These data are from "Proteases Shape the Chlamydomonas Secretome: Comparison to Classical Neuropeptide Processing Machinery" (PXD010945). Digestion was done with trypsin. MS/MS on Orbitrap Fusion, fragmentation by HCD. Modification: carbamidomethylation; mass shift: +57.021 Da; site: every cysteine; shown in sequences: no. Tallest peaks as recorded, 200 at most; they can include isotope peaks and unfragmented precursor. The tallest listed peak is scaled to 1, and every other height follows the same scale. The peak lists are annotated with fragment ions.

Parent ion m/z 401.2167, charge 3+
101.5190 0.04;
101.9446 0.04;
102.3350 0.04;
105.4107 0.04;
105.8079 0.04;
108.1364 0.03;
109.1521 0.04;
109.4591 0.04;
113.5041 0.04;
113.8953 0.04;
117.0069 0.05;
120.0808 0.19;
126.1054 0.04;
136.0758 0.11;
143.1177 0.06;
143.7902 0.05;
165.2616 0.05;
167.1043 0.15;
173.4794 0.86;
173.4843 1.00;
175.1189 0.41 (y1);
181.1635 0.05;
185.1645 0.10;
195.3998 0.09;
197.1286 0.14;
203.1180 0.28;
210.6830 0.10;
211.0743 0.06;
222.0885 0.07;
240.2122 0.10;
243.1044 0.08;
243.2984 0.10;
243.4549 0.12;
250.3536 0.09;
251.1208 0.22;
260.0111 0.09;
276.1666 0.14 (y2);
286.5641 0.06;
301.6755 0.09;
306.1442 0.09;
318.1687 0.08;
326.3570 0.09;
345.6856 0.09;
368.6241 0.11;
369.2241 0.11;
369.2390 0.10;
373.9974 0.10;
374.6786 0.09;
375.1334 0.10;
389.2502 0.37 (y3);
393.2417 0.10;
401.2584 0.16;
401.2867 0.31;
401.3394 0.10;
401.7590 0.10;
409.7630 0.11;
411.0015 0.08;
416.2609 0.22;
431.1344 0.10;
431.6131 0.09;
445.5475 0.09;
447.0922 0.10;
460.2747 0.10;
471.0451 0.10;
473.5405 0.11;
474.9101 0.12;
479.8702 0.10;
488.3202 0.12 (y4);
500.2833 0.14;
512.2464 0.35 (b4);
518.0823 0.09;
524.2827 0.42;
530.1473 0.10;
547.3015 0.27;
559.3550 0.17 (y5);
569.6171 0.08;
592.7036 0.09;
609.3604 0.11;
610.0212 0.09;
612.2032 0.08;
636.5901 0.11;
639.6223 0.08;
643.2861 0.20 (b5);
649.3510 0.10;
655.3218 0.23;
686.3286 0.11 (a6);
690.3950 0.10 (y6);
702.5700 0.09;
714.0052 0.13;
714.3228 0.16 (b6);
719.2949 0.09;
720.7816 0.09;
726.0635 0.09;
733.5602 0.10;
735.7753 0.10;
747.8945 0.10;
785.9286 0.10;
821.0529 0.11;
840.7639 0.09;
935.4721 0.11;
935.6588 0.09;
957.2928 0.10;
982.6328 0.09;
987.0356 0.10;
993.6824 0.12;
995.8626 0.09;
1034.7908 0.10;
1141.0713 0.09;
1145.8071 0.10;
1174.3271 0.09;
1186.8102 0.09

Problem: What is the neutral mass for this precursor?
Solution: The calculation (m/z − 1.00728) × 3 returns 1200.628 Da.

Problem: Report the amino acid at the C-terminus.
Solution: R = arginine.

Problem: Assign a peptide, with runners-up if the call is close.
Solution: RPEEMAVLTR (99%)

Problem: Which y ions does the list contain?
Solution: y1, y2, y3, y4, y5 and y6.

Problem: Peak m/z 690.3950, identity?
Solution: The peak at m/z 690.3950 is y6: the last 6 residues (MAVLTR), charge 1+.